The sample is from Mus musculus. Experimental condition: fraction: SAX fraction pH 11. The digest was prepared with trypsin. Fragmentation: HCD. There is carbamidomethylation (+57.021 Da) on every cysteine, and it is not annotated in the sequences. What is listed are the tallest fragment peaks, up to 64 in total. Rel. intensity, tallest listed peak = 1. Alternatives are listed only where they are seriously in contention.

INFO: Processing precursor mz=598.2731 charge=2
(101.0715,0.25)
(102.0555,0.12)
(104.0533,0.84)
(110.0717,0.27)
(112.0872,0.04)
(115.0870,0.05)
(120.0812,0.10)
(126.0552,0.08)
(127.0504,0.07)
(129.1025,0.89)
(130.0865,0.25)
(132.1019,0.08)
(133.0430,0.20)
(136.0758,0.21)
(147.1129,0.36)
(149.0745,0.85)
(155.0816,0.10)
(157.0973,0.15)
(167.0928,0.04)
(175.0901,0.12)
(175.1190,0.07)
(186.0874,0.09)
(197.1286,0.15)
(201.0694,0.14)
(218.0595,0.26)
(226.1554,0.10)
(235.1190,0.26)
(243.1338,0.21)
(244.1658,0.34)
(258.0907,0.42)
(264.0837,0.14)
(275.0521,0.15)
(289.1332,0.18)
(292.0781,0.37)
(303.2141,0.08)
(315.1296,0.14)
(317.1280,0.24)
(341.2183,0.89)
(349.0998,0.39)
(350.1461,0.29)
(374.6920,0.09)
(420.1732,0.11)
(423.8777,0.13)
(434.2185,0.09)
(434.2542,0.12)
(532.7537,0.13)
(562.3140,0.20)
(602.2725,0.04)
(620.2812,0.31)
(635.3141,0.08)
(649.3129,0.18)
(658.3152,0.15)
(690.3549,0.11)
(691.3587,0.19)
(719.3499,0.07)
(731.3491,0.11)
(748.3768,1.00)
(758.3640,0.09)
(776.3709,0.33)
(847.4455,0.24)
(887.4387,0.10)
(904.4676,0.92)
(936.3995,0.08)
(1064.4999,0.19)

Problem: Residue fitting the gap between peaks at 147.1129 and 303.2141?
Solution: The difference is 156.1012, which corresponds to arginine (R), residue mass 156.1011.

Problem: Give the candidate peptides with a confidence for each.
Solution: MCGVGEQMRK
Reliability: 99%
Alternatives: none found

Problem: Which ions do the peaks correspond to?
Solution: 748.3768 = y6, 904.4676 = y8, 129.1025 = y1-H2O, 104.0533 = M immonium, 349.0998 = b3, 292.0781 = b2, 147.1129 = y1, 101.0715 = Q immonium, 130.0865 = y1-NH3, 847.4455 = y7, 317.1280 = internal CGV, 562.3140 = y4, 133.0430 = C(cam) immonium, 691.3587 = y5, 1064.4999 = y9, 315.1296 = internal GEQ, 264.0837 = a2, 532.7537 = y9 2+, 434.2542 = y3, 102.0555 = E immonium, 731.3491 = y6-NH3, 887.4387 = y8-NH3, 374.6920 = y6 2+, 303.2141 = y2, 112.0872 = R-NH3 immonium